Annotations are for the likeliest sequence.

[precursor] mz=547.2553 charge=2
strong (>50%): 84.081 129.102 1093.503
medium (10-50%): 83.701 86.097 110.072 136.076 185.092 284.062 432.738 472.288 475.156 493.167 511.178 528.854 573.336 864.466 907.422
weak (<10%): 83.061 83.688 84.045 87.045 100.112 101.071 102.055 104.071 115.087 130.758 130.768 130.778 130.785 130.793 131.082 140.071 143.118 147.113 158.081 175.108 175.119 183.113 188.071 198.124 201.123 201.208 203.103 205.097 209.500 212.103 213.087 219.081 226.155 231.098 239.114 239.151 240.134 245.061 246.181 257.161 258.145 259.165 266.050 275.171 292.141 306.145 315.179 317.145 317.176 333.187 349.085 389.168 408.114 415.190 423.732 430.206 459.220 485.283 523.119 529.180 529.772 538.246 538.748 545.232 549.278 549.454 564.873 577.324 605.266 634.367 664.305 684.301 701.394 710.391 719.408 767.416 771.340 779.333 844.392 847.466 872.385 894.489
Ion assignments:
  205.097 y1
  306.145 y2
  549.278 y4
  664.305 y5
  779.333 y6
  315.179 b3
  430.206 b4
  545.232 b5
  459.220 y7-H2O^2+
  684.301 b6-NH3
  771.340 b7-NH3
  872.385 b8-NH3
  131.082 a2
  538.246 prec-H2O^2+
  1093.503 prec
Best match: ASRDDRSTW
Certainty: 0.90
Modified residues: none; Elemental formula: C44H68N16O17; Error: +1.1 ppm; Explained intensity: 21%; Backbone bonds with an ion: 5 of 8; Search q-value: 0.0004; Residues whose order the peaks leave open: A1-R3, R6-S7

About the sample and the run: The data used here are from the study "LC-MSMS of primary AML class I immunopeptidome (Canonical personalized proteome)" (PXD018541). This sample is of Homo sapiens origin. Recorded for this sample: material: leukemic blasts; clinical group: acute myeloid leukemia; extract: MHC class I peptides. Proteolytic digestion was not part of the sample preparation. Tandem mass spectra were obtained on Q Exactive HF.